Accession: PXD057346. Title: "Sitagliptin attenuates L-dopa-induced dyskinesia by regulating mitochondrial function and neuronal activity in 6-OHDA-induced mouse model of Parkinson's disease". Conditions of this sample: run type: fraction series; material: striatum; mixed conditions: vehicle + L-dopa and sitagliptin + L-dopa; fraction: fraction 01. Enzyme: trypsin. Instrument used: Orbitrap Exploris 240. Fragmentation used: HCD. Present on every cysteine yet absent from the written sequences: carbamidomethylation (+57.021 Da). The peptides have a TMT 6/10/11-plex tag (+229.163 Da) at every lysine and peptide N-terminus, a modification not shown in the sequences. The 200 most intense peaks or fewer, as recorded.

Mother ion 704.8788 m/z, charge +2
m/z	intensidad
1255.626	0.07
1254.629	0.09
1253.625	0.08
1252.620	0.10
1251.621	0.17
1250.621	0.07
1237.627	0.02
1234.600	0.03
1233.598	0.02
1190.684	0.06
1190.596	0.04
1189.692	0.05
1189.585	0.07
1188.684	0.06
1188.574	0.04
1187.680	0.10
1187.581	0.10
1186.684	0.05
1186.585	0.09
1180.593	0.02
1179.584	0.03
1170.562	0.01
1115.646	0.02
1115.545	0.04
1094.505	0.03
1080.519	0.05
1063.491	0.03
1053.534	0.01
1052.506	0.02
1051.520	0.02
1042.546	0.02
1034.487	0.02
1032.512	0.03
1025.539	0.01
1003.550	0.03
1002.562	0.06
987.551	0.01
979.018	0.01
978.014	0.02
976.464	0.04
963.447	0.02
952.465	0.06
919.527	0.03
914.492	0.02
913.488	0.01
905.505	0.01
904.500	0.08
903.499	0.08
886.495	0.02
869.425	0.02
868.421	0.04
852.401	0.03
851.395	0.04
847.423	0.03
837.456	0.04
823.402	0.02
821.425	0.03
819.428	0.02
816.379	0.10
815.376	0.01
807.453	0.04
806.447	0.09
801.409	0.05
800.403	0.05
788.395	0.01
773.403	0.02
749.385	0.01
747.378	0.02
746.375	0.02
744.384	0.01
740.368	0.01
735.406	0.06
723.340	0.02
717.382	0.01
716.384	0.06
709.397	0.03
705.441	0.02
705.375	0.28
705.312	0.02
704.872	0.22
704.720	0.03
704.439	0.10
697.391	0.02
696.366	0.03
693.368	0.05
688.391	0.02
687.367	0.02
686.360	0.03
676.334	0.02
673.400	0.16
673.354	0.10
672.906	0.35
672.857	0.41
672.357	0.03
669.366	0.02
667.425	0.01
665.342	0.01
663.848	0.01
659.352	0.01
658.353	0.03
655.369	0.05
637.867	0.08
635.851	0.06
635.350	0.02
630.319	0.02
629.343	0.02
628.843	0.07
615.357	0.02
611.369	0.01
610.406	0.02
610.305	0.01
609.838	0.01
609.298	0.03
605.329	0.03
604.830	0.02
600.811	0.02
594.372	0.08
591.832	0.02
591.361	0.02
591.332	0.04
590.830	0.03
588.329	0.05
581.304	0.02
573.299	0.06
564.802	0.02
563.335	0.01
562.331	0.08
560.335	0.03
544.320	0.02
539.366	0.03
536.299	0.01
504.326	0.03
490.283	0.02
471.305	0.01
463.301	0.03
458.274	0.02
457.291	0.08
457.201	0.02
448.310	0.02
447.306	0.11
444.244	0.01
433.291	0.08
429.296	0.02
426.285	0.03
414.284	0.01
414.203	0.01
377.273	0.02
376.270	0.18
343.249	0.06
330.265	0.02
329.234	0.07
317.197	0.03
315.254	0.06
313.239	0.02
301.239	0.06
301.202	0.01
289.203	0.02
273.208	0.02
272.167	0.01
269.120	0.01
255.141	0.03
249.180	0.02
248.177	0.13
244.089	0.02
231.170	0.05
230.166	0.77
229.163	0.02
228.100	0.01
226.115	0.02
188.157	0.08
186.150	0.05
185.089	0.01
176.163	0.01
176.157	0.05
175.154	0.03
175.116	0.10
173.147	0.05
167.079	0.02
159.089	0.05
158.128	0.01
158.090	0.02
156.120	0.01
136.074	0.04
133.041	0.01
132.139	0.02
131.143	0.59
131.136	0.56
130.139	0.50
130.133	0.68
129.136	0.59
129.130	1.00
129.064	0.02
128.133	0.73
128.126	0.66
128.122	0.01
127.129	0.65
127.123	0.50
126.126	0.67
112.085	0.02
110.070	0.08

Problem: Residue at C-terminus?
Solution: K, lysine.

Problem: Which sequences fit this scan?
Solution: VQMQMEGK, 0.99

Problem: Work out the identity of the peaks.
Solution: 126.126: reporter ion, 127.123: reporter ion, 127.129: reporter ion, 128.122: reporter ion, 128.126: reporter ion, 128.133: reporter ion, 129.130: reporter ion, 129.136: reporter ion, 130.133: reporter ion, 130.139: reporter ion, 131.136: reporter ion, 131.143: reporter ion, 132.139: reporter ion 13C, 230.166: tag ion, 231.170: tag ion 13C, 301.239: a_1, 329.234: b_1, 376.270: y_1, 377.273: y_1 13C, 429.296: a_2, 433.291: y_2, 457.291: b_2, 544.320: y_3-H2O, 560.335: a_3, 562.331: y_3, 563.335: y_3 13C, 588.329: b_3, 688.391: a_4, 693.368: y_4, 696.366: parent-NH3++, 704.872: parent++, 705.375: parent++ 13C, 716.384: b_4, 717.382: b_4 13C, 819.428: a_5, 821.425: y_5, 847.423: b_5, 952.465: y_6, 976.464: b_6, 1063.491: y_7-NH3, 1080.519: y_7

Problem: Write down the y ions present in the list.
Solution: y1, y2, y3, y4, y5, y6 and y7.